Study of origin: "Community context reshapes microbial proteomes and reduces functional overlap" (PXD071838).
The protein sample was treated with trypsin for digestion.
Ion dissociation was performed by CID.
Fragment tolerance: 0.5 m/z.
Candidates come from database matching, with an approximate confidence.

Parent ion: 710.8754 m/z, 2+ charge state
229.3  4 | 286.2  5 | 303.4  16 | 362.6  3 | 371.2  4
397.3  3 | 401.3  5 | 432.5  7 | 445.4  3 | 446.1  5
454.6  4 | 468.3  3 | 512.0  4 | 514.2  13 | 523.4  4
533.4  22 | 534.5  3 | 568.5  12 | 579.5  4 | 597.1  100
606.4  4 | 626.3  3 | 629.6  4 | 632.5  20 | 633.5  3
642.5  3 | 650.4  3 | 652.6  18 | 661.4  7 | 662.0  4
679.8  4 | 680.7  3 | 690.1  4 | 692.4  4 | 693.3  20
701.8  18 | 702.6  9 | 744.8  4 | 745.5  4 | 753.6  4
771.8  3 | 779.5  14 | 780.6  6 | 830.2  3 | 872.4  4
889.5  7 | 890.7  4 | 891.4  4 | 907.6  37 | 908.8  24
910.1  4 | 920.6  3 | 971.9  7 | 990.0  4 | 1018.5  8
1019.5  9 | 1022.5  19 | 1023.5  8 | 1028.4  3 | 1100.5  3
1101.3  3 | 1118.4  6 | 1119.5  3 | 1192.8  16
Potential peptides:
  VEGLDQFVTEKR 99%
Chemical formula: C62H101N17O21
Calculated monoisotopic mass: 1419.7358 Da
Explained intensity: 67%
Species: Butyrivibrio fibrisolvens
Neutral mass: 1419.736 Da
Residues the ladder does not order: V1-E2, K11-R12
Fragment assignments: 229.3 is b2 | 303.4 is y2 | 371.2 is a4 | 432.5 is y3 | 512.0 is y8^2 | 514.2 is b5 | 533.4 is y4 | 534.5 is y4+i | 568.5 is y9^2 | 597.1 is y10^2 | 632.5 is y5 | 633.5 is y5+i | 642.5 is b6 | 652.6 is y11-18^2 | 701.8 is precursor-18^2 | 779.5 is y6 | 780.6 is y6+i | 889.5 is y7-18 | 907.6 is y7 | 908.8 is y7+i | 1022.5 is y8 | 1023.5 is y8+i | 1100.5 is b10-18 | 1101.3 is b10-18+i | 1192.8 is y10